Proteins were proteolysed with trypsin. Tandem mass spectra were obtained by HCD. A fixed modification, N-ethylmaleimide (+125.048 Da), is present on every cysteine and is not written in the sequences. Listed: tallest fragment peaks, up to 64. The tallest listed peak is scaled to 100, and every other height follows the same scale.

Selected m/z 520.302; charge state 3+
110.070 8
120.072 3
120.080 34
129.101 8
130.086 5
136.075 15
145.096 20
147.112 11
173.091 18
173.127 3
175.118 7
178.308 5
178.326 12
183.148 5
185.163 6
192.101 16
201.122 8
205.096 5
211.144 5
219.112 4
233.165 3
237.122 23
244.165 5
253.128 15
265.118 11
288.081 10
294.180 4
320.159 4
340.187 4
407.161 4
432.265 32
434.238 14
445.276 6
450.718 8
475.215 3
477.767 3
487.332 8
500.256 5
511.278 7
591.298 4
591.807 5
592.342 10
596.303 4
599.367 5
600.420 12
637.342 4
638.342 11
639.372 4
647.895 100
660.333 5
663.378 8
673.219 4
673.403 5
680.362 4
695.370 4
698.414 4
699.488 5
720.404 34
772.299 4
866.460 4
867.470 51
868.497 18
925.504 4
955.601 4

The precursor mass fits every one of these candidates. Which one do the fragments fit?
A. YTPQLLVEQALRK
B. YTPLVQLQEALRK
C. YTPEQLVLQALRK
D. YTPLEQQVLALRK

D, that is, YTPLEQQVLALRK. b and y ions that find a matching peak: 6 for A, 6 for B, 6 for C and 9 for D.

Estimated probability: 0.99
Peak labels: 129.101 [y_1-H2O], 130.086 [y_1-NH3], 136.075 [imm(Y)], 147.112 [y_1], 237.122 [a_2], 265.118 [b_2], 340.187 [int PLE], 432.265 [y_11³⁺], 487.332 [y_4], 596.303 [int PLEQQ], 599.367 [y_10²⁺], 600.420 [y_5], 639.372 [y_11-NH3²⁺], 647.895 [y_11²⁺], 695.370 [int PLEQQV], 698.414 [y_12²⁺], 699.488 [y_6], 955.601 [y_8]